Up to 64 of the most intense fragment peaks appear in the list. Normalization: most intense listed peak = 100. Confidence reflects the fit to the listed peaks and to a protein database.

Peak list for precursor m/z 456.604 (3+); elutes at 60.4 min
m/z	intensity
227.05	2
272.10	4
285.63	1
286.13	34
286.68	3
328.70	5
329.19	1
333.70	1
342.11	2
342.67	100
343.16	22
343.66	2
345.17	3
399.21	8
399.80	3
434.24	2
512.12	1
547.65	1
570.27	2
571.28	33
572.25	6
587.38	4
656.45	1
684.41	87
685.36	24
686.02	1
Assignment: (tmtpro)-EHLPELAVR (99%)
Modifications: a TMTpro tag on the N-terminus
Chemical formula: C55[13C]7H103N15[15N]2O17
Calculated mass: 1366.7893 Da
Backbone bonds with an ion: 4 of 8
Taxon: Streptomyces formicae
Identified fragments:
227.05	2	n/a
272.10	4	n/a
285.63	1	n/a
286.13	34	b2^2
286.68	3	n/a
328.70	5	n/a
329.19	1	n/a
333.70	1	n/a
342.11	2	n/a
342.67	100	y6^2 or b3^2
343.16	22	n/a
343.66	2	n/a
345.17	3	y3
399.21	8	y7^2
399.80	3	n/a
434.24	2	b1
512.12	1	n/a
547.65	1	n/a
570.27	2	n/a
571.28	33	b2
572.25	6	b2+i
587.38	4	y5
656.45	1	n/a
684.41	87	y6 or b3
685.36	24	n/a
686.02	1	n/a

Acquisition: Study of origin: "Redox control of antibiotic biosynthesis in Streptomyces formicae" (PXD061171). Taxonomy: Streptomyces formicae. Sample conditions: material: whole-cell biomass; medium: SFM agar; time: 5 days growth. Proteins were subjected to digestion with trypsin. How were the spectra acquired? On Orbitrap Eclipse, using CID. The fragment scans are low resolution (about ±0.5 m/z).